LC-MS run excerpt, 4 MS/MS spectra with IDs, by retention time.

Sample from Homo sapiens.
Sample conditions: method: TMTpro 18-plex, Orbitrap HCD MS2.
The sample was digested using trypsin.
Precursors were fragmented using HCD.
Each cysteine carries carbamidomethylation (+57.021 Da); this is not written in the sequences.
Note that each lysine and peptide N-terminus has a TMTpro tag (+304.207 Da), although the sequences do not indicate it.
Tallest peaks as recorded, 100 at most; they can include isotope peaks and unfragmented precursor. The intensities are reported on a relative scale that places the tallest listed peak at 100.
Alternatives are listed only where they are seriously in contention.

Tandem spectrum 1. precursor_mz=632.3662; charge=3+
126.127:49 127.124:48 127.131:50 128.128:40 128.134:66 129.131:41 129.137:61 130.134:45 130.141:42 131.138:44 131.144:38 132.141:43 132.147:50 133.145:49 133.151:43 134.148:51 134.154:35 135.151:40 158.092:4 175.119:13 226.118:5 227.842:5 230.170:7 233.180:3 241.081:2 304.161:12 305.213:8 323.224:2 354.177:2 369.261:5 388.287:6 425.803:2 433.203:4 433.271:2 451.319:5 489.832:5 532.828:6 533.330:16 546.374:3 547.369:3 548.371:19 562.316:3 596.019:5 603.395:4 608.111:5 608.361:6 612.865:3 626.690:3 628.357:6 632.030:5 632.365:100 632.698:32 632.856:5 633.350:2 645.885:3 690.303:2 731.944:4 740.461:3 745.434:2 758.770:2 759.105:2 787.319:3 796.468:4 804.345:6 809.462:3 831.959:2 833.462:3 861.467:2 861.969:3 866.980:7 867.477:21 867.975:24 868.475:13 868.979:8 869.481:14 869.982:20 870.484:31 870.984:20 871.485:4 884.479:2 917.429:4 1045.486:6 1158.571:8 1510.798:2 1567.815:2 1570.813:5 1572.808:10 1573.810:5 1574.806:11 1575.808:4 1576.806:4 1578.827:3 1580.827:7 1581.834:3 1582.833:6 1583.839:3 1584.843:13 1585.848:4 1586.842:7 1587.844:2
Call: KIQINQEEER
Confidence: 0.99
Mass error: -0.1 ppm | Bonds covered: 8 of 9
Matched peaks: 126.127 reporter, 127.124 reporter, 127.131 reporter, 128.128 reporter, 128.134 reporter, 129.131 reporter, 129.137 reporter, 130.134 reporter, 130.141 reporter, 131.138 reporter, 131.144 reporter, 132.141 reporter, 132.147 reporter, 133.145 reporter, 133.151 reporter, 134.148 reporter, 134.154 reporter, 135.151 reporter, 158.092 y(1)-NH3, 175.119 y(1), 304.161 y(2), 305.213 cleaved tag, 369.261 b(1)++, 425.803 b(2)++, 433.203 y(3), 489.832 b(3)++, 546.374 b(4)++, 603.395 b(5)++, 626.690 prec-NH3+++, 632.365 prec+++, 632.698 prec+++ isotope, 690.303 y(5), 731.944 b(7)++, 787.319 y(6)-NH3, 796.468 b(8)++, 804.345 y(6), 917.429 y(7), 1045.486 y(8), 1158.571 y(9)

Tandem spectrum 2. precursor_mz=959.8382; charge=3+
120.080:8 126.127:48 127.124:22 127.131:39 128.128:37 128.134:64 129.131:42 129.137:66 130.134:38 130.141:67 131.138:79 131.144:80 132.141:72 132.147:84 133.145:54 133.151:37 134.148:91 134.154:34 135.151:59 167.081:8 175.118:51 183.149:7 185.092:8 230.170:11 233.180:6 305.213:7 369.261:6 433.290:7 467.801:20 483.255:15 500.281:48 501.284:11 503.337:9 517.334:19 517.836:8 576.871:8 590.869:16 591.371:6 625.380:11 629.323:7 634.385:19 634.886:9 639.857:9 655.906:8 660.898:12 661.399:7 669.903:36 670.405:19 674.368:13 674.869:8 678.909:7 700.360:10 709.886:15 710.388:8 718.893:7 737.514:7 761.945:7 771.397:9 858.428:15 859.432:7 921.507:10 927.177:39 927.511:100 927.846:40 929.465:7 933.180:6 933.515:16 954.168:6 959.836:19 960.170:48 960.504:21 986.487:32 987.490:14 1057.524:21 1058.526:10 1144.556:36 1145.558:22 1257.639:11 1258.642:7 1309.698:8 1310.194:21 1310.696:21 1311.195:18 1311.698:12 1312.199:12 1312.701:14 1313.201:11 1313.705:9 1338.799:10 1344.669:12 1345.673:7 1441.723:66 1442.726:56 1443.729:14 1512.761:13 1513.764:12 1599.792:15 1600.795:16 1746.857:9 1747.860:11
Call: KQS[+79.9663]VFSAPSLSAGASAAEPLDR
Confidence: 0.99
Mass error: -0.1 ppm | Bonds covered: 18 of 21
Matched peaks: 120.080 Imm-F, 126.127 reporter, 127.124 reporter, 127.131 reporter, 128.128 reporter, 128.134 reporter, 129.131 reporter, 129.137 reporter, 130.134 reporter, 130.141 reporter, 131.138 reporter, 131.144 reporter, 132.141 reporter, 132.147 reporter, 133.145 reporter, 133.151 reporter, 134.148 reporter, 134.154 reporter, 135.151 reporter, 167.081 int. PS-H2O, 175.118 y(1), 185.092 int. PS, 305.213 cleaved tag, 369.261 b(1)++, 433.290 b(2)++, 467.801 b(3)-H3PO4++, 483.255 y(4)-NH3, 500.281 y(4), 501.284 y(4) isotope, 517.334 b(4)-H3PO4++, 517.836 b(4)-H3PO4++ isotope, 590.869 b(5)-H3PO4++, 591.371 b(5)-H3PO4++ isotope, 629.323 y(5), 634.385 b(6)-H3PO4++, 634.886 b(6)-H3PO4++ isotope, 639.857 b(5)++, 669.903 b(7)-H3PO4++, 670.405 b(7)-H3PO4++ isotope, 674.368 b(6)-H2O++, 674.869 b(6)-H2O++ isotope, 700.360 y(6), 709.886 b(7)-H2O++, 710.388 b(7)-H2O++ isotope, 718.893 b(7)++, 737.514 b(1), 761.945 b(9)-H3PO4++, 771.397 y(7), 858.428 y(8), 859.432 y(8) isotope, 927.177 prec-H3PO4+++, 927.511 prec-H3PO4+++ isotope, 927.846 prec-H3PO4+++ 2nd isotope, 929.465 y(9), 954.168 prec-NH3+++, 959.836 prec+++, 960.170 prec+++ isotope, 960.504 prec+++ 2nd isotope, 986.487 y(10), 987.490 y(10) isotope, 1057.524 y(11), 1058.526 y(11) isotope, 1144.556 y(12), 1145.558 y(12) isotope, 1257.639 y(13), 1258.642 y(13) isotope, 1338.799 b(7)-H3PO4, 1344.669 y(14), 1345.673 y(14) isotope, 1441.723 y(15), 1442.726 y(15) isotope, 1443.729 y(15) 2nd isotope, 1512.761 y(16), 1513.764 y(16) isotope, 1599.792 y(17), 1600.795 y(17) isotope, 1746.857 y(18), 1747.860 y(18) isotope

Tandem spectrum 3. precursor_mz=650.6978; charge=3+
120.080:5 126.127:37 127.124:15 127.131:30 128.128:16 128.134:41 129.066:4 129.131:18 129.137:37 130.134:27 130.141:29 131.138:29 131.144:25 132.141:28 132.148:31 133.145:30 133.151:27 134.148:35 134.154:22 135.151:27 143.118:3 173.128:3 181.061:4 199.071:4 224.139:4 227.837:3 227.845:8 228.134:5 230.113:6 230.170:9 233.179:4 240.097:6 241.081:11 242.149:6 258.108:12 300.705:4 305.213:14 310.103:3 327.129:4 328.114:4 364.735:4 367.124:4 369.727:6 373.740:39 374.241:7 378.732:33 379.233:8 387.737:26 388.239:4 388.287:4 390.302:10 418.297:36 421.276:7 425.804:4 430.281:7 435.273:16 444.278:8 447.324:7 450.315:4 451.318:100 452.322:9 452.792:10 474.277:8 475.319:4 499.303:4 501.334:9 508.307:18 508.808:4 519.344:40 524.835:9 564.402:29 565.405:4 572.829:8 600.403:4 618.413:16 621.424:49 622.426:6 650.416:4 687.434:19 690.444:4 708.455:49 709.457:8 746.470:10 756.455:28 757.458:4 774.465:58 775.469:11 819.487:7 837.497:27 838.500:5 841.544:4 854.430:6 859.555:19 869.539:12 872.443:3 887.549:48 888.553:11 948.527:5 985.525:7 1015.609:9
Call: LTVS[+79.9663]SLQESGLK
Confidence: 0.95
Mass error: -0.8 ppm | Bonds covered: 10 of 11
Matched peaks: 126.127 reporter, 127.124 reporter, 127.131 reporter, 128.128 reporter, 128.134 reporter, 129.131 reporter, 129.137 reporter, 130.134 reporter, 130.141 reporter, 131.138 reporter, 131.144 reporter, 132.141 reporter, 132.148 reporter, 133.145 reporter, 133.151 reporter, 134.148 reporter, 134.154 reporter, 135.151 reporter, 230.113 int. QE-CO, 240.097 int. QE-H2O, 242.149 int. LQ, 258.108 int. QE, 305.213 cleaved tag, 390.302 a(1), 418.297 b(1), 451.318 y(1), 452.322 y(1) isotope, 474.277 y(6)-H2O++, 501.334 b(2)-H2O, 519.344 b(2), 564.402 y(2), 565.405 y(2) isotope, 600.403 b(3)-H2O, 618.413 b(3), 621.424 y(3), 622.426 y(3) isotope, 687.434 b(4)-H3PO4, 690.444 y(4)-H2O, 708.455 y(4), 709.457 y(4) isotope, 774.465 b(5)-H3PO4, 775.469 b(5)-H3PO4 isotope, 819.487 y(5)-H2O, 837.497 y(5), 838.500 y(5) isotope, 854.430 b(5)-H2O, 872.443 b(5), 887.549 b(6)-H3PO4, 888.553 b(6)-H3PO4 isotope, 948.527 y(6)-NH3, 985.525 b(6), 1015.609 b(7)-H3PO4

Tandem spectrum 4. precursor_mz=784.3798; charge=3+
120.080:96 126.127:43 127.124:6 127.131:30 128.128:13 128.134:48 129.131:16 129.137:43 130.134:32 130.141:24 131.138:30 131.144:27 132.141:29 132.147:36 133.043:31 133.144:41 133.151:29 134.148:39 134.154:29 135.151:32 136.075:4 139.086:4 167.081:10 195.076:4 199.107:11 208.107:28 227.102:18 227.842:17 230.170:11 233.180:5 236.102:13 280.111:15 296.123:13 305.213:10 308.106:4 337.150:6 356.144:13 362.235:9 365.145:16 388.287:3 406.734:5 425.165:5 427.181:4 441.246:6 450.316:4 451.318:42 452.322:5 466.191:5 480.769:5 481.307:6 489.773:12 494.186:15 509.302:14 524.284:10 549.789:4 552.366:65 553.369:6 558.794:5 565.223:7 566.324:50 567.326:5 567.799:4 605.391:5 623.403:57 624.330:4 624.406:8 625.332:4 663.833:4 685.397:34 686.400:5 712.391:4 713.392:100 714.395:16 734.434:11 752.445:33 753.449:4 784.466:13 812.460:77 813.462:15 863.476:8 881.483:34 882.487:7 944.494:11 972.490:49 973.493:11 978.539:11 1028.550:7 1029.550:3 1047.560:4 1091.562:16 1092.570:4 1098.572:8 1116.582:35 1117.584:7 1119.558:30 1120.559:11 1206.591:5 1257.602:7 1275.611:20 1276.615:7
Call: GFGFVCFSS[+79.9663]PEEATK
Confidence: 0.99
Mass error: -1.1 ppm | Bonds covered: 14 of 14
Matched peaks: 120.080 Imm-F, 126.127 reporter, 127.124 reporter, 127.131 reporter, 128.128 reporter, 128.134 reporter, 129.131 reporter, 129.137 reporter, 130.134 reporter, 130.141 reporter, 131.138 reporter, 131.144 reporter, 132.141 reporter, 132.147 reporter, 133.043 Imm-C(cam), 133.144 reporter, 133.151 reporter, 134.148 reporter, 134.154 reporter, 135.151 reporter, 199.107 int. PE-CO, 227.102 int. PE, 280.111 int. CF-CO, 305.213 cleaved tag, 308.106 int. CF, 356.144 int. PEE, 362.235 b(1), 427.181 int. PEEA, 441.246 y(5)++, 451.318 y(1), 452.322 y(1) isotope, 480.769 y(6)-H2O++, 481.307 a(2), 489.773 y(6)++, 509.302 b(2), 524.284 y(7)-H3PO4++, 552.366 y(2), 553.369 y(2) isotope, 566.324 b(3), 567.326 b(3) isotope, 567.799 y(8)-H3PO4++, 605.391 y(3)-H2O, 623.403 y(3), 624.406 y(3) isotope, 685.397 a(4), 686.400 a(4) isotope, 713.392 b(4), 714.395 b(4) isotope, 734.434 y(4)-H2O, 752.445 y(4), 753.449 y(4) isotope, 784.466 a(5), 812.460 b(5), 813.462 b(5) isotope, 863.476 y(5)-H2O, 881.483 y(5), 882.487 y(5) isotope, 944.494 a(6), 972.490 b(6), 973.493 b(6) isotope, 978.539 y(6), 1047.560 y(7)-H3PO4, 1091.562 a(7), 1092.570 a(7) isotope, 1119.558 b(7), 1120.559 b(7) isotope, 1206.591 b(8), 1275.611 b(9)-H3PO4, 1276.615 b(9)-H3PO4 isotope